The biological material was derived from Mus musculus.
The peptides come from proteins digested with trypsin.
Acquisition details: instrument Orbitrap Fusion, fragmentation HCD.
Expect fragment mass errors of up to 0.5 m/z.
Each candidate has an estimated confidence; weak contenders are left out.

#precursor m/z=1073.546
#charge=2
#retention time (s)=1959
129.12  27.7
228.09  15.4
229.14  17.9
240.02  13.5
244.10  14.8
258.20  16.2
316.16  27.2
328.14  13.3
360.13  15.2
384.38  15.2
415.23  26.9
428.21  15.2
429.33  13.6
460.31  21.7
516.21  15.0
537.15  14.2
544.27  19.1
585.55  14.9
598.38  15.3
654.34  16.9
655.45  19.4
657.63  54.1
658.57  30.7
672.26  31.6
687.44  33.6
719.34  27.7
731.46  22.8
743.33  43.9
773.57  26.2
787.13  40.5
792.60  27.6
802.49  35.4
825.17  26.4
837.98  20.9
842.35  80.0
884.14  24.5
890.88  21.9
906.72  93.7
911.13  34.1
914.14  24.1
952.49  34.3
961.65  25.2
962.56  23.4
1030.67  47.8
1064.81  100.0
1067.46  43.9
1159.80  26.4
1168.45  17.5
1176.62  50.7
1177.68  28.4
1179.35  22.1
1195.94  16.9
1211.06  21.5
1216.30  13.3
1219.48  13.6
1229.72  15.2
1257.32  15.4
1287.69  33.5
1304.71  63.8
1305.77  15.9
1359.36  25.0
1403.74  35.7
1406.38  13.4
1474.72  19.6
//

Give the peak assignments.
460.31 y4+ | 687.44 y6+ | 802.49 y7+ | 1176.62 y11+ | 1304.71 y12+ | 1403.74 y13+ | 1474.72 y14+ | 316.16 b3+ | 415.23 b4+ | 544.27 b5+ | 672.26 b6+ | 743.33 b7+ | 842.35 b8+ | 129.12 y1-H2O+ | 258.20 y2-NH3+ | 1287.69 y12-NH3+ | 654.34 b6-H2O+ | 952.49 b9-H2O+ | 516.21 a5+ | 1064.81 precursor-H2O++ | 1177.68 y11+ isotope | 1305.77 y12+ isotope

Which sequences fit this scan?
SPMVEQAVQTSSVDNLNAKK
Est. probability: 99%

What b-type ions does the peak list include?
b3, b4, b5, b6, b7 and b8.

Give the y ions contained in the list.
y4, y6, y7, y11, y12, y13 and y14.

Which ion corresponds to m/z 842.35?
Identity of m/z 842.35: b8+ - the first 8 residues (SPMVEQAV), charge 1+.